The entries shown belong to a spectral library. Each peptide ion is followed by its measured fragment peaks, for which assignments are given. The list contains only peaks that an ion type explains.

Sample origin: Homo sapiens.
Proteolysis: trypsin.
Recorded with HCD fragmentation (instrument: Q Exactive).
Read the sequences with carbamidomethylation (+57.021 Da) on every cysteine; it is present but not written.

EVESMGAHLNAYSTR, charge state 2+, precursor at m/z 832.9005
1307.633 : 34 [y12]; 1220.603 : 29 [y11]; 1089.556 : 100 [y10]; 1068.504 : 6 [b10]; 1050.487 : 5 [b10-H2O]; 1032.531 : 27 [y9]; 961.497 : 83 [y8]; 954.446 : 12 [b9]; 841.359 : 19 [b8]; 823.888 : 91 [precursor-H2O^2];
813.365 : 8 [a8]; 768.379 : 13 [y14^2]; 718.844 : 45 [y13^2]; 711.349 : 61 [y6]; 710.328 : 12 [y13-NH3^2]; 709.838 : 18 [y13-H2O^2]; 704.301 : 6 [b7]; 686.299 : 5 [b7-H2O]; 654.320 : 45 [y12^2]; 615.256 : 7 [b6-H2O];
610.803 : 20 [y11^2]; 597.304 : 21 [y5]; 558.232 : 6 [b5-H2O]; 545.281 : 22 [y10^2]; 526.267 : 18 [y4]; 516.772 : 6 [y9^2]; 481.251 : 22 [y8^2]; 445.199 : 12 [b4]; 427.187 : 22 [b4-H2O]; 363.203 : 19 [y3];
358.166 : 13 [b3]; 340.154 : 9 [b3-H2O]; 276.171 : 6 [y2]; 229.121 : 30 [b2]; 217.084 : 10 [int ES]; 211.110 : 19 [b2-H2O]; 201.126 : 47 [a2]; 199.074 : 8 [int ES-H2O]; 175.121 : 19 [y1]
Posterior probability: 0.99

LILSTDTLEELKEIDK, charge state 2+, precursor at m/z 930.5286
1520.765 : 54 [y13]; 1502.729 : 14 [y13-H2O]; 1332.681 : 29 [y11]; 1116.608 : 19 [y9]; 1003.534 : 24 [y8]; 874.492 : 13 [y7]; 817.421 : 64 [y14^2]; 760.902 : 27 [y13^2]; 751.893 : 10 [y13-H2O^2]; 745.453 : 11 [y6];
632.366 : 15 [y5]; 504.271 : 13 [y4]; 340.266 : 15 [b3]; 262.146 : 21 [y2]; 227.178 : 100 [b2]; 199.183 : 84 [a2]; 147.115 : 21 [y1]; 130.088 : 15 [y1-NH3]; 129.104 : 18 [y1-H2O]
Posterior probability: 0.99

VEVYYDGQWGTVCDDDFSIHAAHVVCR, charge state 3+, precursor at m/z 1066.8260
1526.687 : 10 [y13]; 1346.060 : 9 [y23-NH3^2]; 1296.646 : 17 [y11]; 1273.047 : 22 [y22^2]; 1179.525 : 9 [b10-H2O]; 1178.535 : 9 [y20-NH3^2]; 1149.577 : 12 [y10]; 1140.506 : 8 [b9]; 1122.988 : 47 [y19^2]; 1029.952 : 68 [y18^2];
1021.427 : 8 [y18-NH3^2]; 1001.446 : 17 [y17^2]; 954.438 : 9 [b8]; 950.922 : 19 [y16^2]; 949.490 : 41 [y8]; 812.429 : 26 [y7]; 741.389 : 30 [y6]; 670.351 : 21 [y5]; 555.250 : 8 [int EVYY]; 533.285 : 12 [y4];
491.252 : 15 [b4]; 463.260 : 9 [a4]; 434.222 : 12 [y3]; 335.151 : 9 [y2]; 328.191 : 48 [b3]; 229.121 : 100 [b2]
Posterior probability: 0.99